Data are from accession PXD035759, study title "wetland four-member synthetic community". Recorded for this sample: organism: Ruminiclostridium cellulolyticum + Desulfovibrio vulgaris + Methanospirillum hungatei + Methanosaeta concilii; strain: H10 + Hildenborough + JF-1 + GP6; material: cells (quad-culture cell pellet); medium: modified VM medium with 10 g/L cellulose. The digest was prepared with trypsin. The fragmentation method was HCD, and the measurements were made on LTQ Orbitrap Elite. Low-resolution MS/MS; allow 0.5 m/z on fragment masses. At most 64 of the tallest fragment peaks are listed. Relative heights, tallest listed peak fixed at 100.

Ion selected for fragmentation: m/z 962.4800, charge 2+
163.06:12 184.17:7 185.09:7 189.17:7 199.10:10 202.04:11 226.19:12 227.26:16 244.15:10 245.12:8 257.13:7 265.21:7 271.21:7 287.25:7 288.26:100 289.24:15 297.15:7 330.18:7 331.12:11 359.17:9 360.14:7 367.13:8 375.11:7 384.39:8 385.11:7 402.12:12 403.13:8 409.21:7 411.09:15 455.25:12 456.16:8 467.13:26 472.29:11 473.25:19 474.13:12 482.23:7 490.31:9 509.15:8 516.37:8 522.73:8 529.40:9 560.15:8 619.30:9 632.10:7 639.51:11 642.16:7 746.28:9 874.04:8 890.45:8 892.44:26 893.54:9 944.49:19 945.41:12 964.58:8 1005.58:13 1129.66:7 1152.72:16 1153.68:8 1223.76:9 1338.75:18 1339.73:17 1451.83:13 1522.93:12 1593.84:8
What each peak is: 490.31 y4, 619.30 y5, 892.44 y8, 1005.58 y9, 1152.72 y10, 1223.76 y11, 1338.75 y12, 1451.83 y13, 1522.93 y14, 1593.84 y15, 202.04 b2, 331.12 b3, 402.12 b4, 473.25 b5, 472.29 y4-H2O, 184.17 b2-H2O, 384.39 b4-H2O, 385.11 b4-NH3, 455.25 b5-H2O, 893.54 y8 13C, 1153.68 y10 13C, 1339.73 y12 13C
Best hit: NSEAALN(deam)AFISSVEETLK
Reliability: almost certain
Modifications: deamidation on N7; Calculated mass: 1922.9473 Da; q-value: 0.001; Source protein: Histone family protein DNA-binding protein (Ccel_2424, B8I5L8); Species: Ruminiclostridium cellulolyticum; Neutral mass: 1922.945 Da